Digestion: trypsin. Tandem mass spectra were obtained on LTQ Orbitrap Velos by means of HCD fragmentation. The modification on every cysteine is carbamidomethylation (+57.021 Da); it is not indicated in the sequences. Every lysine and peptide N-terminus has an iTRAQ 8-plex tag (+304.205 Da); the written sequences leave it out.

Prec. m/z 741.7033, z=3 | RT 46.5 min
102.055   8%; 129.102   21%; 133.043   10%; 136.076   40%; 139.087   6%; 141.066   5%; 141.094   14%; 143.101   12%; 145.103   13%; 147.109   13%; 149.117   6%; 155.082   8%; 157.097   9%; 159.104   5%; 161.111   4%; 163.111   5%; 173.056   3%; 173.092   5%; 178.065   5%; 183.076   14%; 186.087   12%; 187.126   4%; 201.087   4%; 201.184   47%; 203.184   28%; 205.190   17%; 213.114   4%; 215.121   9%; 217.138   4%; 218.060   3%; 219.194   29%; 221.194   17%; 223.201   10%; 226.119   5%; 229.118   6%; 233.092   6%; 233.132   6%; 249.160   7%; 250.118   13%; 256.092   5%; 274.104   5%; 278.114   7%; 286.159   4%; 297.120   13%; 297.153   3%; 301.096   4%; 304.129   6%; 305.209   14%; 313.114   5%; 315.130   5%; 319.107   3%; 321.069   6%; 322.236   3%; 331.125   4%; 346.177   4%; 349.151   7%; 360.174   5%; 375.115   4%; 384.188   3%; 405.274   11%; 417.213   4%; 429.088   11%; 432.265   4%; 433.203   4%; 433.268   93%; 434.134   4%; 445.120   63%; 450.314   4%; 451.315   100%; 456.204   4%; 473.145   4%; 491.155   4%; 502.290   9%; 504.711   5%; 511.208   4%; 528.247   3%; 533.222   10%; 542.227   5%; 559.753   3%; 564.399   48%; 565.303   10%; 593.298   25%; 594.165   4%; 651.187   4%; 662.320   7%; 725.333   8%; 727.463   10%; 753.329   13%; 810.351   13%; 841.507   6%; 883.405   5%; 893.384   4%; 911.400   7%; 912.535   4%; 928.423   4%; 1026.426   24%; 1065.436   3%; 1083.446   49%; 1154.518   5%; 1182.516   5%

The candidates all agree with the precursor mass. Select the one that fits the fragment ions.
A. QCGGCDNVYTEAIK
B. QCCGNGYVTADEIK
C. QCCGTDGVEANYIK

Best fit: C

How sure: very high, 99%
Assignments: 451.315 -> y1; 433.268 -> b1; 1083.446 -> b7; 564.399 -> y2; 136.076 -> immonium Y; 593.298 -> b2; 1026.426 -> b6; 129.102 -> int. GV-CO; 305.209 -> intact tag; 183.076 -> int. EA-H2O; 753.329 -> b3; 297.120 -> int. EAN-H2O; 810.351 -> b4; 250.118 -> int. NY-CO; 186.087 -> int. AN; 405.274 -> a1; 727.463 -> y3; 565.303 -> a2; 133.043 -> immonium C(cam); 157.097 -> int. GV; 102.055 -> immonium E; 725.333 -> a3; 911.400 -> b5; 278.114 -> int. NY; 349.151 -> int. ANY; 229.118 -> int. VE; 841.507 -> y4; 321.069 -> int. CC; 1154.518 -> a8; 1182.516 -> b8; 256.092 -> int. GTD-H2O; 274.104 -> int. GTD; 315.130 -> int. EAN; 173.092 -> int. EA-CO; 883.405 -> a5; 434.134 -> int. CGTD; 912.535 -> y5; 301.096 -> int. CGT-H2O; 893.384 -> b5-H2O; 331.125 -> int. GTDG; 201.087 -> int. EA; 1065.436 -> b7-H2O; 319.107 -> int. CGT; 218.060 -> int. CG; 173.056 -> int. DG